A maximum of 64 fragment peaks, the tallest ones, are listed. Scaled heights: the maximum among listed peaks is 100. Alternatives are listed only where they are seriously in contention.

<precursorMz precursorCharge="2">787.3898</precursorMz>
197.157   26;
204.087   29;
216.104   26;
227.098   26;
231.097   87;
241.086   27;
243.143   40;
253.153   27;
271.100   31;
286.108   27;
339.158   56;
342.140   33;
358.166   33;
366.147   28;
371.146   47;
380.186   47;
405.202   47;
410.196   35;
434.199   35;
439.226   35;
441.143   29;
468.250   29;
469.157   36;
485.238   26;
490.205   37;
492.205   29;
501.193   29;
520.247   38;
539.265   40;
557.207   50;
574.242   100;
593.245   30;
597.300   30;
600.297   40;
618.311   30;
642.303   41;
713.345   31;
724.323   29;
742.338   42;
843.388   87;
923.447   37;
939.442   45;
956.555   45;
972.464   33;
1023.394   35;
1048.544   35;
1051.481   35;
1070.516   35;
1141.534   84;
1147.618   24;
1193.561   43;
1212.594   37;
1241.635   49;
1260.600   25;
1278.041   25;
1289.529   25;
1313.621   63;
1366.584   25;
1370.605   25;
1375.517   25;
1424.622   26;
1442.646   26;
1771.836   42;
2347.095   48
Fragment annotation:
574.24 → b5
843.39 → b8
1141.53 → b11
1313.62 → b13
939.44 → b9-NH3
742.34 → b7
600.30 → y6-H2O
1212.59 → b12
1070.52 → b10
618.31 → y6
724.32 → b7-H2O
Potential peptides:
* DKESNPATINAATEL (99%)
Mods: none | Elemental formula: C65H108N18O27 | Monoisotopic mass: 1572.7631 Da | Share of listed intensity explained: 24% | Bonds covered: 8 of 14 | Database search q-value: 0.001 | Organism: Homo sapiens

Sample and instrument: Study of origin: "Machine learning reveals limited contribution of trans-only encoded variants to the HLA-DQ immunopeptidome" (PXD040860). This sample is of Homo sapiens origin. Experimental condition: run type: fraction series; strain: IHW09052; material: HLA-homozygous B lymphoblastoid cells; medium: RPMI with 15% fetal bovine serum and sodium pyruvate; extract: HLA-DQ-bound peptides (SPVL3 antibody affinity eluate); fraction: RP-HPLC fraction 19. A protease was not used on the sample before the peptides were measured. Instrument used: TripleTOF 5600.